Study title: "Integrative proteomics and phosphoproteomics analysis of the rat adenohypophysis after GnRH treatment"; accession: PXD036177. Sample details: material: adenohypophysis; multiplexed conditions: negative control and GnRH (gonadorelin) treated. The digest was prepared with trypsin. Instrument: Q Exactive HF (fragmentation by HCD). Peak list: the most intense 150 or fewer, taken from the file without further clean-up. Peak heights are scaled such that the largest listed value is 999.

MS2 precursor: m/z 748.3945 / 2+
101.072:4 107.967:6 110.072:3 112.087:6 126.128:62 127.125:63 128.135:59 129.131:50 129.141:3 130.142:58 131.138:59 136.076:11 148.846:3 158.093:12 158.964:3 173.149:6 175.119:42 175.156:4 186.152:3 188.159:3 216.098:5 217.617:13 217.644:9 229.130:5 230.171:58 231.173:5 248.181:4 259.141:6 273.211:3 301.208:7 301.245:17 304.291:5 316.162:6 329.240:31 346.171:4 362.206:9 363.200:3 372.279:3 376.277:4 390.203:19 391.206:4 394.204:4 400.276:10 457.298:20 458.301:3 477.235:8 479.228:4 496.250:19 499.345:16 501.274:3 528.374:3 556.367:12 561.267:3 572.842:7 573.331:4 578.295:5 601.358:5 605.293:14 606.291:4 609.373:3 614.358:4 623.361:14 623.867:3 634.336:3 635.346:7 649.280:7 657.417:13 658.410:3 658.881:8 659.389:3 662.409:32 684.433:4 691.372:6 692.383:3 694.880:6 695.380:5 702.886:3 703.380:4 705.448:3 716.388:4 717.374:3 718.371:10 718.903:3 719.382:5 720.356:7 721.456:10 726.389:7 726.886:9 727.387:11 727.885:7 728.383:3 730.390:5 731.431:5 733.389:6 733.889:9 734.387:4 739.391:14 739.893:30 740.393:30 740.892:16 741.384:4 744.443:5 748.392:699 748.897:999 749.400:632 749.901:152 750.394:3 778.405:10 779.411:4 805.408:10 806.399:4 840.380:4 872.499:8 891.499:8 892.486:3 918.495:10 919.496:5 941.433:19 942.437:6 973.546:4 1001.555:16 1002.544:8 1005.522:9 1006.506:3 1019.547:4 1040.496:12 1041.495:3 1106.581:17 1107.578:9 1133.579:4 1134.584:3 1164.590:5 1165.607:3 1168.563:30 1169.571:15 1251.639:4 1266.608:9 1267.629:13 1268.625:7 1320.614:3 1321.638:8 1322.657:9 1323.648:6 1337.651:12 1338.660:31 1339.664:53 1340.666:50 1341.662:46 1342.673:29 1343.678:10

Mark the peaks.
y(1) +R 175.119, y(3) +ST 363.200, y(5) +SQ 578.295, y(6) +L 691.372, y(7) +S 778.405, y(8) +I 891.499, y(9) +Q 1019.547, y(10) +S 1106.581, b(1) +(+229.16)-C(+57.02) 390.203, b(2) +S 477.235, b(3) +Q 605.293, b(4) +I 718.371, b(5) +S 805.408, b(6) +L 918.495, b(7) +S 1005.522, b(8) +Q 1133.579, b(10) +ST 1321.638, y(1)-17 158.093, y(2)-17 259.141, y(3)-17 346.171, y(5)-17 561.267, y(9)-18 1001.555, y(9)-18^2 501.274, a(1) 362.206, parent-18^2 739.391, parent^2 748.392, imm(Q) 101.072, imm(R-17) 112.087, whole tag 230.171, reporter ion 126.128, reporter ion 127.125, reporter ion 128.135, reporter ion 129.131, reporter ion 129.141, reporter ion 130.142, reporter ion 131.138, whole tag+i 231.173, b(1)+i 391.206, b(3)+i 606.291, parent^2+i 748.897, parent^2+2i 749.400, parent^2+3i 749.901, y(7)+i 779.411, b(6)+i 919.496, y(10)+i 1107.578, b(8)+i 1134.584

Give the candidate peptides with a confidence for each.
1) (+229.16)-C(+57.02)SQISLSQSTR 0.99